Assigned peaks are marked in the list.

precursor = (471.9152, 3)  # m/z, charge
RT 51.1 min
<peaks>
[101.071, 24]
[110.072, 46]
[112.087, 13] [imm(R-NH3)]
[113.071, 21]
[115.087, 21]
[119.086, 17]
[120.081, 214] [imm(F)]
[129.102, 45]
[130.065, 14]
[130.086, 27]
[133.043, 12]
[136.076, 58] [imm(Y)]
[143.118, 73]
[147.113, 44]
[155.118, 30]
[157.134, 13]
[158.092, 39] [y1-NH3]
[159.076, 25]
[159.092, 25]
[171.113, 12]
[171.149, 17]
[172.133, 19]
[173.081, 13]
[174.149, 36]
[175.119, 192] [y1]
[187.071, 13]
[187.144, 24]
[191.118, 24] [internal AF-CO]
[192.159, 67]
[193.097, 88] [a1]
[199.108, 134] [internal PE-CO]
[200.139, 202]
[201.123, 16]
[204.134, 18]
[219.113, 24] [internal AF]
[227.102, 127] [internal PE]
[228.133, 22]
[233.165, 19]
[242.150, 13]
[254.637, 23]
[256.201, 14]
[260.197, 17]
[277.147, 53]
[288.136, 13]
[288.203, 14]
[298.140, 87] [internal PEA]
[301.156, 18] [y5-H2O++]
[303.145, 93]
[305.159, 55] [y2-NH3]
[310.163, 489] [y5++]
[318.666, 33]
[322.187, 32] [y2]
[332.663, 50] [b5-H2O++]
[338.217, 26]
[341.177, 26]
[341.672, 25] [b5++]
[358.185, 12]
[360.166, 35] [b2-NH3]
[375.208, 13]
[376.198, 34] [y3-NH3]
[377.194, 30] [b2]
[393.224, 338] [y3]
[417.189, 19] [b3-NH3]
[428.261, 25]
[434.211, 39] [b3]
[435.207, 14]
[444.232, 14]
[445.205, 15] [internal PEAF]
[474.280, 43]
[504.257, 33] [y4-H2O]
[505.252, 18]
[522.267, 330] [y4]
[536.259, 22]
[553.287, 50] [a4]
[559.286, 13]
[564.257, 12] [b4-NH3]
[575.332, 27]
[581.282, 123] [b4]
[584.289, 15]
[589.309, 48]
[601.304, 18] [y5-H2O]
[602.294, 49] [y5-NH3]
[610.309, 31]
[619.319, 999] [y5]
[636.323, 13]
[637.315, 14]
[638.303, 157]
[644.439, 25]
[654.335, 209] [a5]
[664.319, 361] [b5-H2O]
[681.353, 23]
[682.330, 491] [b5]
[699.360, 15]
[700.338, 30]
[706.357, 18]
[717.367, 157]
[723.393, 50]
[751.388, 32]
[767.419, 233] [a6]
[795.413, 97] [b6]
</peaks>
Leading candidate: [+57.0215]-YRGFTIPEAFR (0.75)

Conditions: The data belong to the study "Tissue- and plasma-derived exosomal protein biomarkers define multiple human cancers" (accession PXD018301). Species listed for the study: Homo sapiens and Mus musculus. The proteins underwent trypsin digestion. Fragmentation by HCD.